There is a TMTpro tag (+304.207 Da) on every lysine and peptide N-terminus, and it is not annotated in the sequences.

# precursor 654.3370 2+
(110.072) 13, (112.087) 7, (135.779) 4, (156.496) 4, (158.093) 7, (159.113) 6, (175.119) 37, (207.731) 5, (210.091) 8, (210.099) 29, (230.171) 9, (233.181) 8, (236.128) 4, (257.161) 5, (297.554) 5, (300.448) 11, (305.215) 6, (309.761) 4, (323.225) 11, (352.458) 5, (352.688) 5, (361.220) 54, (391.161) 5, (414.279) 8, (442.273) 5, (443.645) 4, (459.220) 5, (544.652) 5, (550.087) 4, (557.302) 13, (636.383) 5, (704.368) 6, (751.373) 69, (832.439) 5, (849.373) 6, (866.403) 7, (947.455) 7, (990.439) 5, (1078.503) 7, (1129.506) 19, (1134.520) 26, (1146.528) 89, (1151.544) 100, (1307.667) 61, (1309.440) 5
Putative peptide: HDFQDSVR - very high, 98%
Modifications: only the fixed ones | Formula: C50[13C]7H87N15[15N]2O18 | Source protein: Integrin alpha-1 (ITGA1, P56199) | Measured neutral mass: 1306.659 Da | Order not fixed by the main ion series: Q4-D5, S6-V7
Interpreted peaks: y6 751.373, precursor 1307.667, y3 361.220, y1 175.119, b2 557.302, imm. H 110.072, a1 414.279, y1-17 158.093, b5 947.455, y7 866.403, imm. R-17 112.087, b3 704.368, y7-17 849.373, tag ion 305.215, b1 442.273, int DFQ 391.161, y4-17 459.220, y2-17 257.161

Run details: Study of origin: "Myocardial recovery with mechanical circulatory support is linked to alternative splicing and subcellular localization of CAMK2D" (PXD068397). The sample derives from Homo sapiens. The proteins had been digested by trypsin. Instrument for these spectra: Q Exactive HF-X. Processing: isotope clusters collapsed and converted to charge 1; other peaks left as measured.